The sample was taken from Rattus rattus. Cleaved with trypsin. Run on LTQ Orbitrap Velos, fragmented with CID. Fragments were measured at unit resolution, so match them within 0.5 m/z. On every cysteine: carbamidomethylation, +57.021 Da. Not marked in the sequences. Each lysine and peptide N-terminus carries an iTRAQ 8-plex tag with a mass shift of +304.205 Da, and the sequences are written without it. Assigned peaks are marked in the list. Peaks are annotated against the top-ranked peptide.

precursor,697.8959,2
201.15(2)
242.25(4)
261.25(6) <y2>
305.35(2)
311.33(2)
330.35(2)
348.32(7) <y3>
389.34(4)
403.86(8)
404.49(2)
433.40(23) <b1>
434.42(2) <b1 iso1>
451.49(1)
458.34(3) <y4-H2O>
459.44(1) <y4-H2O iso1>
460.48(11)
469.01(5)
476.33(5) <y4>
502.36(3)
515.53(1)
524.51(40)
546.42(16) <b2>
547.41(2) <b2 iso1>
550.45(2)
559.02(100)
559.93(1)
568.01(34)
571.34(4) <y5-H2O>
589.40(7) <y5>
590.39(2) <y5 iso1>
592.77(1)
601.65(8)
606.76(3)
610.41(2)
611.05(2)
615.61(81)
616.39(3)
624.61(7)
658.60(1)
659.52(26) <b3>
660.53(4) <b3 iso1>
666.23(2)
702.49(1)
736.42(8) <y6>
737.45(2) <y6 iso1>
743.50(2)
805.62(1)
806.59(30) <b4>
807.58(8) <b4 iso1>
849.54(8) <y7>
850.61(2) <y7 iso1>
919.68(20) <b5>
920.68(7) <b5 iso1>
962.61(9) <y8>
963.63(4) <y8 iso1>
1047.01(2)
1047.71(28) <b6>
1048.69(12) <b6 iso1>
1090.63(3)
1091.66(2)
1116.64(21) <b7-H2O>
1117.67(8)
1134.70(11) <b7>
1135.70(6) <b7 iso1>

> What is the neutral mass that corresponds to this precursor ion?
1393.777 Da, found by subtracting 1.00728 from the m/z and multiplying the difference by 2.

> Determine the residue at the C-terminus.
It is glutamate (E).

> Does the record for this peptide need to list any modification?
Yes. The peptide carries the following: oxidation on M4.

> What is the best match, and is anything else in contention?
1) QLLM[+15.9949]LQSLE | 0.99

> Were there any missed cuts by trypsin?
No missed sites.

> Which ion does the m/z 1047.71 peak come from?
That's b6 at m/z 1047.71, in other words the first 6 residues (QLLMLQ), charge 1+.

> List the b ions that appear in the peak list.
b1, b2, b3, b4, b5, b6 and b7.